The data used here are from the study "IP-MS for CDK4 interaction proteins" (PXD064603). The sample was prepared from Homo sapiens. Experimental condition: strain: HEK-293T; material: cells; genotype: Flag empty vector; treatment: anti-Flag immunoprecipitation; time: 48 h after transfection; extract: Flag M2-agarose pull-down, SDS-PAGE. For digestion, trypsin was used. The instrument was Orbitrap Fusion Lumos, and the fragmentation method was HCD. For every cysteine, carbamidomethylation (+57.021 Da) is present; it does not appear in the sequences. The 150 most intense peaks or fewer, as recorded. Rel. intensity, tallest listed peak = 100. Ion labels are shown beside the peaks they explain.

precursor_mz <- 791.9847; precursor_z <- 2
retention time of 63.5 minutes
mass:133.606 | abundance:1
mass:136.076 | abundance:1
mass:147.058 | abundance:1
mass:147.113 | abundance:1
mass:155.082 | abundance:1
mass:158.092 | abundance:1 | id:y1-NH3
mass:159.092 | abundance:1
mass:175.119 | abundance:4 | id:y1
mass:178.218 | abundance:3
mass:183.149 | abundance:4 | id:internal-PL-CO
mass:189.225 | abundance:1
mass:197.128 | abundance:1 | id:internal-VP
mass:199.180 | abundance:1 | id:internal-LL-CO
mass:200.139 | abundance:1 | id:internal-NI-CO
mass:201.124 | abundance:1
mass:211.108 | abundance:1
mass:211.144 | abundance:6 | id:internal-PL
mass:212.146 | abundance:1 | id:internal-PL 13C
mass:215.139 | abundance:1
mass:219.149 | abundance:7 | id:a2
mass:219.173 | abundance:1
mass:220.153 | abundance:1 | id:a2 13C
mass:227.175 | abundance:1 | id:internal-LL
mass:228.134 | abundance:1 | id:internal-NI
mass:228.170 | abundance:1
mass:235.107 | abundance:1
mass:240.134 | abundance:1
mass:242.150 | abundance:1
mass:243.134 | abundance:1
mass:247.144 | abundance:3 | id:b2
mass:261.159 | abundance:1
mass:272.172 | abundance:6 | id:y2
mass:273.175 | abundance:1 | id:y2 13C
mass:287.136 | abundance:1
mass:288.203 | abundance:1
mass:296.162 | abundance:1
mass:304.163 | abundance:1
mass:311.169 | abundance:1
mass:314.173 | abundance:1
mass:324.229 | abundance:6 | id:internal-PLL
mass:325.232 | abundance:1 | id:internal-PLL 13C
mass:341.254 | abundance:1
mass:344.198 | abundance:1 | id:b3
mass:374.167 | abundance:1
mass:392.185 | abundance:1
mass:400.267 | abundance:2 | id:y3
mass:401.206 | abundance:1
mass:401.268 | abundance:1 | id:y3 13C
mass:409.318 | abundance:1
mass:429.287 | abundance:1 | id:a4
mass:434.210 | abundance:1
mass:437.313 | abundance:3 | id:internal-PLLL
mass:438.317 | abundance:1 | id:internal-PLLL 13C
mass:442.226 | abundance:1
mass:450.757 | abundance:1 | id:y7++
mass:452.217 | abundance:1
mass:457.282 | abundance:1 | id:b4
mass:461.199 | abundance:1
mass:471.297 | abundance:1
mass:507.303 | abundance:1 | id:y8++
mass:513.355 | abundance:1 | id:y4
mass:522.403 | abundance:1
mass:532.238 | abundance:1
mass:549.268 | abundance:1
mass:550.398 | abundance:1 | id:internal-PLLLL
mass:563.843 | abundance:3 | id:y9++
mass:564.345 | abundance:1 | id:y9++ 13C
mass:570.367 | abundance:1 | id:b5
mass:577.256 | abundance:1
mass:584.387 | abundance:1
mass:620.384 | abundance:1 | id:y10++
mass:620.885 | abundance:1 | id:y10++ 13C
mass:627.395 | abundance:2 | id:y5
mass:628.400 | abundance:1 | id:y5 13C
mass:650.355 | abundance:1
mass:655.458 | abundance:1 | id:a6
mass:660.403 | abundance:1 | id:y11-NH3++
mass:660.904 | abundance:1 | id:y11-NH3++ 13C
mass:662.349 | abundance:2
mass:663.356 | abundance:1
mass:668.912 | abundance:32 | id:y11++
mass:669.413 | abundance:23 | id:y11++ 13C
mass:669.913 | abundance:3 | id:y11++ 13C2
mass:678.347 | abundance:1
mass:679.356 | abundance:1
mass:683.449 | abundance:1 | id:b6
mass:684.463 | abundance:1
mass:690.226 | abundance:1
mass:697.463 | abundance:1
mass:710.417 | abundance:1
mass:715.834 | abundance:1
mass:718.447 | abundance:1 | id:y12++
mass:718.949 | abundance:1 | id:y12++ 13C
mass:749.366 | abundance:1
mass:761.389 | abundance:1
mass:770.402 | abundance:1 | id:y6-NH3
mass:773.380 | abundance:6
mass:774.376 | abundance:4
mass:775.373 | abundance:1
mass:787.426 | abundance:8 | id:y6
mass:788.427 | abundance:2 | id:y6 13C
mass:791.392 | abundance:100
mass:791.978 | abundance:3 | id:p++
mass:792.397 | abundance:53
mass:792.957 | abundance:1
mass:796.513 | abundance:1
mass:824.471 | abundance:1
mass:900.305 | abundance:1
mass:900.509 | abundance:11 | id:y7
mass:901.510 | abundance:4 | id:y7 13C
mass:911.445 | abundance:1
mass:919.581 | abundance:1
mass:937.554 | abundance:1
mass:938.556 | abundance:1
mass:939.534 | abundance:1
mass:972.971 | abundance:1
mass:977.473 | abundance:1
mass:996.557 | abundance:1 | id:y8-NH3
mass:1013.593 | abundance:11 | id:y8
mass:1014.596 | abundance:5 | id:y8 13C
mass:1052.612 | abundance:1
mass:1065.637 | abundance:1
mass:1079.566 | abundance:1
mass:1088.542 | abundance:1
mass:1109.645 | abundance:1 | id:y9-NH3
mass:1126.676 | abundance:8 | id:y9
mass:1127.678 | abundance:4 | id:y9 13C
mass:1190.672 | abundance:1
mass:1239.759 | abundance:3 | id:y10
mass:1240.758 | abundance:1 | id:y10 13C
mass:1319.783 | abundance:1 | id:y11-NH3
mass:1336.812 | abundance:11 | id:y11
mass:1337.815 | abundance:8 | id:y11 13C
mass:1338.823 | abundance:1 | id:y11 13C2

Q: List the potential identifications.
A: FVPLLLLCNIKPR
Match confidence: 90%
Other contenders: none

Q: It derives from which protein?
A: Equilibrative nucleoside transporter 1 (SLC29A1, Q99808), residues 371 to 383.